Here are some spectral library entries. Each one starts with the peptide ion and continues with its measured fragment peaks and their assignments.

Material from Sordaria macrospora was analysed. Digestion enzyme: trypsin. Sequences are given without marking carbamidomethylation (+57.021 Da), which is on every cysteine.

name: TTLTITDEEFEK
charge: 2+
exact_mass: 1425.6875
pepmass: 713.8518
mzs: [112.075,120.081,129.102,130.086,136.075,147.113,157.097,175.107,185.092,187.144,191.117,197.128,203.102,215.139,226.154,246.123,254.150,258.144,259.093,274.117,276.156,277.117,280.165,286.142,298.175,299.138,310.212,316.186,346.124,381.212,399.223,406.162,417.233,423.222,475.163,494.298,512.305,534.257,552.267,594.238,622.233,663.296,671.285,681.309,689.302,707.340,751.278,796.335,836.365,854.394,879.357,897.383,898.374,992.449,1010.464,1036.481,1039.476,1093.488,1111.512,1121.493,1153.517,1206.585,1208.559,1224.591]
intensities: [3.5,5.3,4.7,20.1,12.3,8.2,9.3,30.3,33.9,19.7,3.0,6.1,36.1,19.6,1.9,6.3,3.2,2.4,2.2,3.2,4.1,3.4,2.2,1.8,36.4,5.6,2.3,7.2,2.2,7.3,24.7,2.7,12.7,16.1,7.0,3.2,5.1,4.3,9.3,1.8,1.9,3.6,1.8,16.5,1.8,3.6,2.4,17.1,2.0,4.8,2.4,100.0,2.6,2.3,56.2,1.9,1.9,4.6,71.3,3.5,2.5,2.7,2.4,32.4]
ion: [null,"Imm-F","y1-H2O","y1-NH3",null,"y1",null,"a2","b2-H2O","int TL-CO",null,"int TL-H2O","b2","int TL",null,null,null,"y2-H2O","int EE",null,"y2","int EF",null,null,"b3-H2O",null,null,"b3","int TDE",null,"b4-H2O","int EEF","b4","y3","int TDEE",null,"b5-H2O","y4-H2O","y4",null,null,"y5-H2O",null,"y5",null,null,null,"y6",null,null,null,"y7",null,"y8-H2O","y8",null,null,"y9-H2O","y9",null,null,"y10-H2O",null,"y10"]
Match probability: 99%

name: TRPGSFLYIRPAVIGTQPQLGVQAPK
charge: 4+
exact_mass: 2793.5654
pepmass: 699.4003
mzs: [226.118,226.155,230.113,241.128,244.165,254.150,258.156,269.124,285.156,315.201,337.149,339.203,356.192,395.240,443.261,495.287,542.328,599.350,614.343,623.350,646.334,666.389,690.887,694.382,712.436,730.415,736.388,759.415,784.484,786.955,787.447,815.468,823.469,840.489,849.471,851.488,852.000,856.984,874.502,920.511,937.547,1012.516,1042.585,1059.488,1099.561,1184.638,1191.656,1359.757,1430.825,1458.820,1543.916,1571.900,1600.932,1628.925,1685.947,1711.957,1728.982,1729.984,1746.993,1785.980,1814.016,1830.035,1840.015,1858.031]
intensities: [14.1,2.3,1.7,3.8,17.2,2.8,3.0,3.1,2.8,4.5,1.8,3.1,1.4,1.7,4.8,1.6,2.0,25.3,2.1,1.8,2.6,1.8,2.4,6.1,23.6,2.8,6.5,1.8,2.8,6.1,2.2,8.3,4.9,5.8,5.3,4.3,5.3,4.9,1.6,6.1,100.0,1.5,5.2,4.6,3.7,2.5,5.6,9.5,16.9,74.0,12.2,31.1,2.6,31.2,8.1,33.9,7.8,20.2,3.3,7.4,10.9,50.1,12.0,93.3]
ion: ["int QP","y2-H2O","int TQ","b2-NH3","y2",null,"b2",null,"int GVQ","y3",null,"int PQL","int GVQA",null,"y4",null,"y5","y6",null,"int PQLGVQ","b6",null,null,null,"y7",null,null,"b7",null,null,null,null,"y8-NH3","y8",null,null,null,"b16-NH3²⁺",null,"y9-NH3","y9",null,null,null,null,null,"b10","b12","a13","b13","a14","b14","a15","b15",null,"b16-H2O",null,"b16",null,null,null,"a17","b17-H2O","b17"]
Match probability: 99%

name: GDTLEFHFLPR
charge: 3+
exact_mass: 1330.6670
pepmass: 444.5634
mzs: [101.070,110.072,120.081,126.483,127.050,144.065,169.134,173.056,175.119,187.144,189.087,197.129,215.139,217.081,228.098,231.113,243.134,249.122,255.111,255.145,256.093,257.139,268.108,272.172,274.102,284.161,285.134,289.114,297.155,301.790,323.172,341.184,344.181,362.204,385.256,390.542,396.164,398.220,404.216,408.729,409.226,414.177,419.551,432.201,438.558,473.251,515.242,532.324,542.786,543.233,580.316,585.308,628.312,645.281,646.331,656.313,669.385,673.743,674.323,782.339,816.453,927.484,945.493,1058.578]
intensities: [10.3,33.5,14.3,1.9,52.7,4.0,5.6,21.2,8.8,39.6,3.4,8.7,20.3,2.4,2.7,2.1,8.2,7.7,1.9,8.5,2.2,7.8,2.1,32.8,5.3,2.4,17.2,16.7,2.4,4.1,2.5,7.7,5.6,1.3,30.0,1.9,7.3,1.9,5.8,25.2,1.6,6.8,5.8,2.4,1.4,23.0,2.1,96.7,3.1,1.7,7.2,4.2,1.9,1.9,1.4,1.7,100.0,1.6,2.7,1.6,31.8,45.8,26.4,40.3]
ion: [null,"Imm-H","Imm-F",null,null,null,null,"b2","y1","int TL-CO","int DT-CO","int TL-H2O","int TL","int DT",null,null,"int LE",null,null,"y2-NH3","b3-H2O","int FH-CO",null,"y2","b3",null,"int FH",null,null,null,null,null,"int TLE",null,"y3",null,"int EFH-H2O","int HFL",null,"y6²⁺",null,"int EFH",null,"int FHF","precursor-H2O³⁺","y7²⁺",null,"y4",null,null,"y9²⁺",null,null,null,null,null,"y5",null,null,"b7-H2O","y6","y7-H2O","y7","y8"]
Match probability: 99%

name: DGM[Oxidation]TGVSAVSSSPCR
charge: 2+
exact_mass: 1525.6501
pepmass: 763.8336
mzs: [110.071,129.102,147.112,175.119,185.092,226.154,234.145,244.165,249.090,256.093,269.125,283.139,302.080,306.110,320.090,378.200,396.225,402.233,403.127,414.165,421.141,424.181,432.203,442.137,460.151,478.159,485.208,495.221,513.230,519.235,521.229,531.223,541.207,559.218,564.253,577.227,582.258,606.265,681.392,693.298,717.281,746.372,749.260,786.396,792.366,829.341,834.362,845.438,863.400,916.490,924.555,932.421,950.436,1017.521,1049.500,1078.540,1106.524,1131.569,1175.601,1207.580,1244.642,1272.643,1418.763,1515.810]
intensities: [1.9,7.6,4.1,3.9,2.0,1.8,2.3,22.3,1.8,3.7,3.2,5.3,2.9,1.9,12.6,1.9,1.7,3.6,3.1,2.8,2.8,1.8,14.7,3.6,11.4,5.5,2.3,6.1,9.3,11.1,3.8,4.3,5.6,11.8,1.7,4.7,3.0,14.6,4.2,51.4,5.1,5.1,2.4,7.6,25.3,8.0,1.7,3.8,25.3,5.8,7.1,4.8,100.0,5.8,18.2,3.5,31.2,8.4,3.0,24.2,4.0,4.4,11.0,18.9]
ion: [null,null,null,"y1","int SP",null,null,null,"int M[Oxidation]T","b3-CH4SO",null,null,"b3-H2O","int GM[Oxidation]T","b3",null,null,null,"b4-H2O",null,"b4",null,"y3",null,"b5-H2O","b5",null,null,"b6-CH4SO","y4",null,null,null,"b6-H2O",null,"b6",null,"y5",null,"y6","b8-H2O",null,null,null,"y7",null,"b9",null,"y8",null,null,"y9-H2O","y9",null,"y10",null,"y11",null,null,"y12",null,null,null,null]
Match probability: 99%